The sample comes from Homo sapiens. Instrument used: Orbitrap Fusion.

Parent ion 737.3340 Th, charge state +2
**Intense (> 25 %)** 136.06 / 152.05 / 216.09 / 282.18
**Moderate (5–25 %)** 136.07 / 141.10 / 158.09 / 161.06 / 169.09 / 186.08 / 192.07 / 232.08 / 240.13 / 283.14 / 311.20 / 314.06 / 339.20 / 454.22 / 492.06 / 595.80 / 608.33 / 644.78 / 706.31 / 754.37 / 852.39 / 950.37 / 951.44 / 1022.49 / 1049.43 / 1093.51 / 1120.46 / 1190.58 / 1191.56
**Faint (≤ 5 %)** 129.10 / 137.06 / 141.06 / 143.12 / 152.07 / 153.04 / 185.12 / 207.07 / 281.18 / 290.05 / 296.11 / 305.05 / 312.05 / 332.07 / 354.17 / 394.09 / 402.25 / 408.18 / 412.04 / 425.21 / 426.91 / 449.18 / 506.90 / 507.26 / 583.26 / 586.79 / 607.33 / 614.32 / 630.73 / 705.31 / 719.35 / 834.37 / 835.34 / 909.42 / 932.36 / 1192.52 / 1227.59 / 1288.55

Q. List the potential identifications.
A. NAPAAVDEGSIS[Phospho]PR[Label:13C(6)15N(4)], high, 95%

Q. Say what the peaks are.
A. 158.09 a2, 185.12 y1, 186.08 b2, 240.13 int. APA, 282.18 y2, 283.14 b3, 339.20 int. PAAV, 354.17 b4, 408.18 b5-NH3, 425.21 b5, 449.18 y3, 454.22 int. PAAVD, 507.26 b6-NH3, 583.26 int. PAAVDE, 595.80 y12-H3PO4++, 608.33 y6-H3PO4, 644.78 y12++, 706.31 y6, 835.34 y7, 852.39 y8-H3PO4, 932.36 y8-H2O, 950.37 y8, 951.44 y9-H3PO4, 1022.49 y10-H3PO4, 1049.43 y9, 1093.51 y11-H3PO4, 1120.46 y10, 1190.58 y12-H3PO4, 1288.55 y12

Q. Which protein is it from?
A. DNA excision repair protein ERCC-5 (ERCC5, P28715), residues 373 to 386.

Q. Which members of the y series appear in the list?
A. y1, y2, y3, y6, y7, y8, y9, y10 and y12.